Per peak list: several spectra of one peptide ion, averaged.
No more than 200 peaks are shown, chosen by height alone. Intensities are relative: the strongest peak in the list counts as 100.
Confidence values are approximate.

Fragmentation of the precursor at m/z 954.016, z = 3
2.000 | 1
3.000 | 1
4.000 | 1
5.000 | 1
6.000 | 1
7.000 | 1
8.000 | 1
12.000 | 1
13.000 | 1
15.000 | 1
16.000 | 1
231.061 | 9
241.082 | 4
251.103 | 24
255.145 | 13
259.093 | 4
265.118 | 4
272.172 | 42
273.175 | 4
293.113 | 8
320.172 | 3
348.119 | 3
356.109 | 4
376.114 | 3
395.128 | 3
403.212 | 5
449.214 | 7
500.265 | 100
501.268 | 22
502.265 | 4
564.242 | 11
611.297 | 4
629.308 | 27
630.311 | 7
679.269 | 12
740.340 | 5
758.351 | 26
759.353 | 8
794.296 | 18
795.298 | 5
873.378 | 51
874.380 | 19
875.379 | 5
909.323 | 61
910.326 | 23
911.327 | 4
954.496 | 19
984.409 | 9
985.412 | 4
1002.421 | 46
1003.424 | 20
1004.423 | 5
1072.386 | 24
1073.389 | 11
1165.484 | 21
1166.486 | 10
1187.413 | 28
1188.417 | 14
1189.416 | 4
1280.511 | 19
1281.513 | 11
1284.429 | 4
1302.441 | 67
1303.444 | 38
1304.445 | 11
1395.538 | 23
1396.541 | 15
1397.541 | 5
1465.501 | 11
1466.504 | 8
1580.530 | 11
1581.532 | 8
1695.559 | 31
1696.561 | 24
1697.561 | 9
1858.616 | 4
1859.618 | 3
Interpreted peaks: 231.061 [internal-DD], 241.082 [internal-EE-H2O], 255.145 [y2-NH3], 259.093 [internal-EE], 265.118 [internal-YE-CO], 272.172 [y2], 273.175 [y2+i], 293.113 [internal-YE], 320.172 [b2], 403.212 [y3], 449.214 [b3], 500.265 [y4], 501.268 [y4+i], 502.265 [y4+2i], 564.242 [b4], 611.297 [y5-H2O], 629.308 [y5], 630.311 [y5+i], 679.269 [b5], 740.340 [y6-H2O], 758.351 [y6], 759.353 [y6+i], 794.296 [b6], 795.298 [b6+i], 873.378 [y7], 874.380 [y7+i], 875.379 [y7+2i], 909.323 [b7], 910.326 [b7+i], 911.327 [b7+2i], 984.409 [y8-H2O], 985.412 [y8-H2O+i], 1002.421 [y8], 1003.424 [y8+i], 1004.423 [y8+2i], 1072.386 [b8], 1073.389 [b8+i], 1165.484 [y9], 1166.486 [y9+i], 1187.413 [b9], 1188.417 [b9+i], 1189.416 [b9+2i], 1280.511 [y10], 1281.513 [y10+i], 1284.429 [b10-H2O], 1302.441 [b10], 1303.444 [b10+i], 1304.445 [b10+2i], 1395.538 [y11], 1396.541 [y11+i], 1397.541 [y11+2i], 1465.501 [b11], 1466.504 [b11+i], 1580.530 [b12], 1581.532 [b12+i], 1695.559 [b13], 1696.561 [b13+i], 1697.561 [b13+2i], 1858.616 [b14], 1859.618 [b14+i]
Peptide call: RYEDDDDYDDYDDYEDEEPMPR (confident, 99%)
Calculated monoisotopic mass: 2859.0250 Da; Cleavages seen: 19 of 21; Protein match: Penicillin-binding protein 1B (mrcB, P02919); Protein's organism: Escherichia coli

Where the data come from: Derived from Escherichia coli. Spectra were acquired by HCD fragmentation.